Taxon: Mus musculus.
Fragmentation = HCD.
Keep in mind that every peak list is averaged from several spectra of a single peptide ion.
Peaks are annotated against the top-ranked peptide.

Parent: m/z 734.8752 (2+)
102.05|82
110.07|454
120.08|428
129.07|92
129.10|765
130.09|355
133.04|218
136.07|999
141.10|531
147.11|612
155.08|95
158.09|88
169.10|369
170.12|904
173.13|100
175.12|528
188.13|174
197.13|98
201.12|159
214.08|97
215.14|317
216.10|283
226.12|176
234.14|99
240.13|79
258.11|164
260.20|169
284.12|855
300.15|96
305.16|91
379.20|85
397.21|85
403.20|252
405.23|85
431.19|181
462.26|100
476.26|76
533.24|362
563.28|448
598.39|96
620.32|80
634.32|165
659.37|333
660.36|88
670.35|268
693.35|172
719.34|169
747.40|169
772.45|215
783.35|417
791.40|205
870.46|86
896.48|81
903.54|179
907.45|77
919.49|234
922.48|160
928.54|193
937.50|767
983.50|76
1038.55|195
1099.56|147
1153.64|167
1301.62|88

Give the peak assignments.
y1 +K (147.11) | y4 +SLD (462.26) | y6 +HA (670.35) | y9 +PAV (937.50) | y10 +T (1038.55) | b2 +PA (169.10) | b3 +D (284.12) | b4 +F (431.19) | y1-H2O (129.10) | y1-NH3 (130.09) | y9-H2O (919.49) | a2 (141.10) | a4 (403.20) | internal PAVH (405.23) | internal PAVHA (476.26) | internal PAVHAS (563.28) | H immonium (110.07) | F immonium (120.08)

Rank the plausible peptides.
PADFTPAVHASLDK (99%)